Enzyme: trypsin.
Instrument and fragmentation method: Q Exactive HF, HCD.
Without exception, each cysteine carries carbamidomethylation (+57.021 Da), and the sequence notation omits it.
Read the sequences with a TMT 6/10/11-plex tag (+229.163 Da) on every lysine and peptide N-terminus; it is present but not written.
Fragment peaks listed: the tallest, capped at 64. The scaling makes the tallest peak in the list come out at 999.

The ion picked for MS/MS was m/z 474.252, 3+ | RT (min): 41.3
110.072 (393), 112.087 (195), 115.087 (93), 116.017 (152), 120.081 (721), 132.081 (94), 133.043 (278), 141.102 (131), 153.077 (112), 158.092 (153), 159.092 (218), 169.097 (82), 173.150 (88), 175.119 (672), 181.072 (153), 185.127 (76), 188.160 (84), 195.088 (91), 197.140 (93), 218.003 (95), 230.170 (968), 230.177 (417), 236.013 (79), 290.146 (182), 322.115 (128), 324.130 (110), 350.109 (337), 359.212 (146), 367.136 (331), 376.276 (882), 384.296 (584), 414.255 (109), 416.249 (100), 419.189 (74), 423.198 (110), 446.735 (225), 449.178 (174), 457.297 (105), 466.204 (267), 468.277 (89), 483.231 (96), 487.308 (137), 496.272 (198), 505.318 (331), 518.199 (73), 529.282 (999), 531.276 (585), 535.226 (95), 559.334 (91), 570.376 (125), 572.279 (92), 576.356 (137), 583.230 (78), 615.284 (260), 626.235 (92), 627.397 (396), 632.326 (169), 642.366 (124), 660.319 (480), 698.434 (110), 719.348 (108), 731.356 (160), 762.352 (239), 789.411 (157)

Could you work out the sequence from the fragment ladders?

For the precursor at m/z 474.252 in charge state 3+, the neutral mass is 1419.734 Da.

y series read C-terminus first; origin at water plus a proton (19.018):
y1 376.276: +357.258 = K(+229.16)
y2 505.318: +129.042 = E
y3 576.356: +71.038 = A
Interval from the last y ion to the full peptide (MH+): 844.39 = a stretch that the mass alone does not identify

b ions read from the N-terminal end; the starting point is a proton (1.007):
b1 416.249: +415.242 = W with the terminal +229.16
b2 531.276: +115.027 = D
b3 660.319: +129.043 = E
b4 731.356: +71.037 = A

Across the two ladders, b 731.356 to the complement of y 576.356: 114.04 = N

Peptide: WDEANAEK | calculated mass: 1419.740 Da.

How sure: 0.95
Fragment ions: W immonium = 159.092, whole tag = 230.170, y1 = 376.276, b1 = 416.249, y2-H2O = 487.308, y2 = 505.318, b2 = 531.276, y3-NH3 = 559.334, y3 = 576.356, a3 = 632.326, b3 = 660.319, b4 = 731.356